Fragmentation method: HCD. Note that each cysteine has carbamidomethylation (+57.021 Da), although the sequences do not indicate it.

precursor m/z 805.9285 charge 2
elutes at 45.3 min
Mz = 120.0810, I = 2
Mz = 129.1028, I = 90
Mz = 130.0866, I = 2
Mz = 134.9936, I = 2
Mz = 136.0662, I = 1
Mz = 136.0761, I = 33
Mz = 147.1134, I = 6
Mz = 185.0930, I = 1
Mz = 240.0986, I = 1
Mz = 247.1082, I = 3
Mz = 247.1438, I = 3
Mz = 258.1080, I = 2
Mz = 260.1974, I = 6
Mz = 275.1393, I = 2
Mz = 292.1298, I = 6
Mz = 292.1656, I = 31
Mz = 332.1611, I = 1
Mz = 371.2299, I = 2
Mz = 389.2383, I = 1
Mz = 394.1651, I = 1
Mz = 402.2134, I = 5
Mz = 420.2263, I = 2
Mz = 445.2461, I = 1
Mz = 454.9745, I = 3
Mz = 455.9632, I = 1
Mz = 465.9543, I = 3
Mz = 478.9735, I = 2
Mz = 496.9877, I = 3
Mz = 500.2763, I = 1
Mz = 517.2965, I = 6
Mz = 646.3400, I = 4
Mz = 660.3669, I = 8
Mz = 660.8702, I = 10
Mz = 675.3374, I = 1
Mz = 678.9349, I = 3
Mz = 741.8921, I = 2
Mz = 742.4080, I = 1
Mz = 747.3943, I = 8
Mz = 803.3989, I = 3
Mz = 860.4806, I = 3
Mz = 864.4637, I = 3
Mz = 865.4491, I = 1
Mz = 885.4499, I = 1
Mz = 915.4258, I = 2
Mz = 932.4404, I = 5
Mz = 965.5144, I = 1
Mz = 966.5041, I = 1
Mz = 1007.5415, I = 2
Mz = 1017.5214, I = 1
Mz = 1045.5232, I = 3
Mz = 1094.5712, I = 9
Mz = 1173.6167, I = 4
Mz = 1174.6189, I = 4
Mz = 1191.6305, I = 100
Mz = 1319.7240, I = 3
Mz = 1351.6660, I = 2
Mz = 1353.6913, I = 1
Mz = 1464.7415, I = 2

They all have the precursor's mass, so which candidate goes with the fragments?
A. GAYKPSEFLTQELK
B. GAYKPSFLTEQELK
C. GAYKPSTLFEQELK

The answer is GAYKPSFLTEQELK, option B.

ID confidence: 0.99
Matched peaks: 120.0810 Imm-F, 129.1028 y1-H2O, 130.0866 y1-NH3, 136.0761 Imm-Y, 147.1134 y1, 185.0930 internal PS, 240.0986 internal EQ-H2O, 258.1080 internal EQ, 260.1974 y2, 292.1298 b3, 292.1656 internal YK, 332.1611 internal PSF, 371.2299 y3-H2O, 389.2383 y3, 402.2134 b4-H2O, 420.2263 b4, 445.2461 internal PSFL, 500.2763 y4-NH3, 517.2965 y4, 646.3400 y5, 660.3669 y11²⁺, 660.8702 y11²⁺+i, 675.3374 internal PSFLTE, 741.8921 y12²⁺, 747.3943 y6, 860.4806 y7, 864.4637 b8, 965.5144 b9, 1007.5415 y8, 1094.5712 b10, 1173.6167 y10-H2O, 1174.6189 y10-NH3, 1191.6305 y10, 1319.7240 y11, 1351.6660 b12, 1464.7415 b13